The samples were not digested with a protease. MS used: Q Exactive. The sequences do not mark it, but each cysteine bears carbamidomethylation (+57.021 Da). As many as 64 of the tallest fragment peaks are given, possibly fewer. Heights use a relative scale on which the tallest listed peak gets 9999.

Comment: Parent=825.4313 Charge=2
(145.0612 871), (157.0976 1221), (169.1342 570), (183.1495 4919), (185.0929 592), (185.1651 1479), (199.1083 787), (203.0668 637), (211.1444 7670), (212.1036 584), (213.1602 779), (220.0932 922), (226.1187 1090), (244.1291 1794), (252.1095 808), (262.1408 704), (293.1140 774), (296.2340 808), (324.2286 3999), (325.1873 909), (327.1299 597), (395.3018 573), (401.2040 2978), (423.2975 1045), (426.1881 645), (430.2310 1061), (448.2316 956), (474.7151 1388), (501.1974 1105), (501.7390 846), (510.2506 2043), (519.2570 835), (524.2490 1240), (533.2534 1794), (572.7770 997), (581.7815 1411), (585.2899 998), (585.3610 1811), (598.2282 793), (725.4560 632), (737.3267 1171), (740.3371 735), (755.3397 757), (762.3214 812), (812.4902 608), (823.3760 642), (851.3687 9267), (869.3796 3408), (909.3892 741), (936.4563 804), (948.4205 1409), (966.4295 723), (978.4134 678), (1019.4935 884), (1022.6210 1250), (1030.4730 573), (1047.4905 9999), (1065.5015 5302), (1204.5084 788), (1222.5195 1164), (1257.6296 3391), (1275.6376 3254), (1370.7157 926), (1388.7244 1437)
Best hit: EPYEVHNPVPLIVGS (98%)
Modifications: none
Molecular formula: C76H116N18O23
Monoisotopic mass: 1648.8461 Da
Mass error: +1.2 ppm
Explained intensity: 76%
Backbone bonds with an ion: 7 of 14
Measured neutral mass: 1648.848 Da
Identified fragments:
mz,ion
145.0612,y2-H2O+
157.0976,int VG
183.1495,int PL-CO
185.1651,int IV-CO
199.1083,a2+
211.1444,int PL
212.1036,int NP
213.1602,int IV
244.1291,y3-H2O+
252.1095,int HN
262.1408,y3+
293.1140,int YE
324.2286,int PLI
423.2975,int VPLI
426.1881,b7-H2O++
448.2316,int VHNP
474.7151,b8-H2O++
501.1974,b4-H2O+
524.2490,b9-H2O++
533.2534,b9++
572.7770,b10-H2O++
581.7815,b10++
585.3610,y6+
737.3267,b6-H2O+
740.3371,int PYEVHN
755.3397,b6+
851.3687,b7-H2O+
869.3796,b7+
948.4205,b8-H2O+
966.4295,b8+
1047.4905,b9-H2O+
1065.5015,b9+
1257.6296,b11-H2O+
1275.6376,b11+
1370.7157,b12-H2O+
1388.7244,b12+